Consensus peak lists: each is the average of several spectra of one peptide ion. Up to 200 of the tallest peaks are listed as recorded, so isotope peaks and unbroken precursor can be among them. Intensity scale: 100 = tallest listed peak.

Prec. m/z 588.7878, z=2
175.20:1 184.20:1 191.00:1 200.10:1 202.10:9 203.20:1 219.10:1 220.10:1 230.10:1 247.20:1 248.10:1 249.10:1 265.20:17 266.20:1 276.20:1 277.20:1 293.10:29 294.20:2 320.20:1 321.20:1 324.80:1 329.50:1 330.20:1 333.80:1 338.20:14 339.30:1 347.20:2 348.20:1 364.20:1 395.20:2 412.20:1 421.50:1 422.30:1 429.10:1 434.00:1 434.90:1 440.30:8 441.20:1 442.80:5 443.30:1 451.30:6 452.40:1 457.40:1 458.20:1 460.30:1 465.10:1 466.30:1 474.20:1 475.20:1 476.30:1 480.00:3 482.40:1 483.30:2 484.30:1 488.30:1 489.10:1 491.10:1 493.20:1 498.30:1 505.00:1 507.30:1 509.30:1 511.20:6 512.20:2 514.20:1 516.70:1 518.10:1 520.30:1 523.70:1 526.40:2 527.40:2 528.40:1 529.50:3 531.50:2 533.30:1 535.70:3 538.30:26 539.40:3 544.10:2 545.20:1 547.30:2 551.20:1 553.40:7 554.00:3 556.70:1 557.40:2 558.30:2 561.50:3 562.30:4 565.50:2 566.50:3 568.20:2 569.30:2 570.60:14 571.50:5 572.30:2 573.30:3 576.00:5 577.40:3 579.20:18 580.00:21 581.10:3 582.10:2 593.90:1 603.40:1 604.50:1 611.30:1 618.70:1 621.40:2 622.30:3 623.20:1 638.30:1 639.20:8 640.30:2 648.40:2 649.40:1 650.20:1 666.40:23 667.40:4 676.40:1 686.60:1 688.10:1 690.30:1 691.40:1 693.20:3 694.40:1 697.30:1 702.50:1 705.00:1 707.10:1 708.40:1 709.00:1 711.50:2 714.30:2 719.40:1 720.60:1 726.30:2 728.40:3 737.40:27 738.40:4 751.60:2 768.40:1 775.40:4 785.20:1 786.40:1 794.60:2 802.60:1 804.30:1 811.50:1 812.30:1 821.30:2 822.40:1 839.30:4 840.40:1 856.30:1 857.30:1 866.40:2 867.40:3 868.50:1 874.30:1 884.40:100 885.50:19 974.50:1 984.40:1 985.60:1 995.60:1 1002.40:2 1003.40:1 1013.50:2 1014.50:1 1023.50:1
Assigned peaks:
- y2 +YR, 338.20
- y3 +I, 451.30
- y4 +S, 538.30
- y5 +Q, 666.40
- y6 +A, 737.40
- y7 +F, 884.40
- y7(2+), 442.80
- y8 +E, 1013.50
- b2 +YE, 293.10
- b3 +F, 440.30
- b4 +A, 511.20
- b5 +Q, 639.20
- b6 +S, 726.30
- b7 +I, 839.30
- b8 +Y, 1002.40
- y7-17, 867.40
- b5-18, 621.40
- b5-17, 622.30
- a2, 265.20
- parent-18(2+), 580.00
- b3+i, 441.20
- y3+i, 452.40
- b4+i, 512.20
- y4+i, 539.40
- b5-17+i, 623.20
- b5+i, 640.30
- y5+i, 667.40
- y6+i, 738.40
- b7+i, 840.40
- y7-17+i, 868.50
- y7+i, 885.50
- b8+i, 1003.40
- y8+i, 1014.50
Best candidate: YEFAQSIYR
Confidence in the match: 0.99
Modifications: none; Theoretical neutral mass: 1175.5611 Da; Intensity explained: 61%

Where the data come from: Origin (species): Schizosaccharomyces pombe. The peptide ions were fragmented by CID. Fragments were measured at unit resolution, so match them within 0.5 m/z.